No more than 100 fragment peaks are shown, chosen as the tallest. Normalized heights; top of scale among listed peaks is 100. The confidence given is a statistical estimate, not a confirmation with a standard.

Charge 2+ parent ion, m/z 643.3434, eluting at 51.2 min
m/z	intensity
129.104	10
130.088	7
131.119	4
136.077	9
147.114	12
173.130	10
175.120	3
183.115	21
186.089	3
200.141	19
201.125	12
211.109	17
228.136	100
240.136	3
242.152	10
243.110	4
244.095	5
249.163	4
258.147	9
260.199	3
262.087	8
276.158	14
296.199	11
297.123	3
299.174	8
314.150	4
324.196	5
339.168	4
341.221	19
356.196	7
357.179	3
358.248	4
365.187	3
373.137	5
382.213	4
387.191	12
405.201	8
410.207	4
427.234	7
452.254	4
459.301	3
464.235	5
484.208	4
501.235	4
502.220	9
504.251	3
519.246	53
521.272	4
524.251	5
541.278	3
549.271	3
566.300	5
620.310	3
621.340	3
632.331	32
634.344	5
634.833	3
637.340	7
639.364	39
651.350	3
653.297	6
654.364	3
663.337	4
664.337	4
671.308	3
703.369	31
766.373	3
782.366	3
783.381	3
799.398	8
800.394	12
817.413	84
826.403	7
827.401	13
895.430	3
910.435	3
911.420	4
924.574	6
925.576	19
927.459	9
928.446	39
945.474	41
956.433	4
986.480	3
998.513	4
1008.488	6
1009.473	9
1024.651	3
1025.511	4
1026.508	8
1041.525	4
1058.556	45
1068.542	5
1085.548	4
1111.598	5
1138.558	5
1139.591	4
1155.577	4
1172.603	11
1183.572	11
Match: LNLQNAINEEK (prob. 99%)
Mods: none
Elemental formula: C54H92N16O20
Theoretical neutral mass: 1284.6674 Da
Mass error: +3.8 ppm
Share of listed intensity explained: 67%
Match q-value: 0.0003
Residues the ladder does not order: none
Assigned peaks: {"228.136": "b2", "817.413": "y7", "519.246": "y4", "1058.556": "y9", "945.474": "y8", "928.446": "y8-NH3", "632.331": "y5", "703.369": "y6", "200.141": "a2", "341.221": "b3", "211.109": "b2-NH3", "276.158": "y2", "147.114": "y1", "387.191": "y3-H2O", "1172.603": "y10", "242.152": "int(LQ)", "129.104": "y1-H2O", "258.147": "y2-H2O", "502.220": "y4-NH3", "927.459": "y8-H2O", "799.398": "y7-H2O", "299.174": "int(NAI)", "405.201": "y3", "637.340": "b6-NH3", "427.234": "int(LQNA)", "356.196": "int(NLQ)", "130.088": "y1-NH3", "464.235": "y8-H2O++", "244.095": "int(NE)", "373.137": "int(NEE)", "566.300": "b5-NH3", "634.344": "prec-H2O++", "324.196": "b3-NH3", "1155.577": "y10-NH3", "314.150": "int(QNA)", "521.272": "y9-NH3++", "243.110": "int(QN)", "339.168": "int(INE-H2O)", "452.254": "b4-NH3", "1041.525": "y9-NH3", "501.235": "y4-H2O", "654.364": "b6", "186.089": "int(NA)", "357.179": "int(INE)", "634.833": "prec-NH3++"}

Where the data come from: The sample was digested using trypsin. The peptide ions were fragmented by HCD; the mass spectrometer was Orbitrap Fusion Lumos.